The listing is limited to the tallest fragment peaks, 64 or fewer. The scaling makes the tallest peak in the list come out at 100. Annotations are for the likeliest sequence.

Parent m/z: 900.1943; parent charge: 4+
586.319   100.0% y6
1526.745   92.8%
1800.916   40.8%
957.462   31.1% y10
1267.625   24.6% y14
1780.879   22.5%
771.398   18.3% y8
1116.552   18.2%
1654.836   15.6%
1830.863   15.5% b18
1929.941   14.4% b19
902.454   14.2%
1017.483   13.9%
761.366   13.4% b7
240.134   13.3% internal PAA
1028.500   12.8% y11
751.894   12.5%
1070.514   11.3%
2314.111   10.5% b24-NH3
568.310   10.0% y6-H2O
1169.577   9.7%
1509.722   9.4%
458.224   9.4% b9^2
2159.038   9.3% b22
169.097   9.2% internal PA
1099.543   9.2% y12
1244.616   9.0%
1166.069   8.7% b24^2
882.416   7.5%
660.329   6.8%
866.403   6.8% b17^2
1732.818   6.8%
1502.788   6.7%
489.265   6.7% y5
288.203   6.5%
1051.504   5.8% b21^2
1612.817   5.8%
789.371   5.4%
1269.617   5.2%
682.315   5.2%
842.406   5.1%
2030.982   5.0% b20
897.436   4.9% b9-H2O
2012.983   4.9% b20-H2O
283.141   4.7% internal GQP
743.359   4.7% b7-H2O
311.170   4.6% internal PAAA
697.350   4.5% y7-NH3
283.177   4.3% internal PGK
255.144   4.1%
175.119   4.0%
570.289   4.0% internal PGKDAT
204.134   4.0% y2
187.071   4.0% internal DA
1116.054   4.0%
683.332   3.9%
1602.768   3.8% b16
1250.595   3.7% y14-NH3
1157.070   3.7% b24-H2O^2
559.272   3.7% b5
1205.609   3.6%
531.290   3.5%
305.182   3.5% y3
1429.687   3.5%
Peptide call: VKSEDTTPGKDATSGQEVVTAGATPAAAGEGQPPSTGK [confident, 99%]
Mods: none; Calculated monoisotopic mass: 3596.7442 Da; Mass error: +1.1 ppm; Cleavages seen: 19 of 37; Observed mass: 3596.748 Da

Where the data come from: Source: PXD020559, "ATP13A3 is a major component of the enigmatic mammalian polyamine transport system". Material from Cricetulus griseus was analysed. Sample details: strain: CHO cells; material: cells; extract: membrane fraction. Peptides were generated by digestion with trypsin. MS instrument: Q Exactive HF. Charge deconvolution was applied to those fragments whose charge was readable.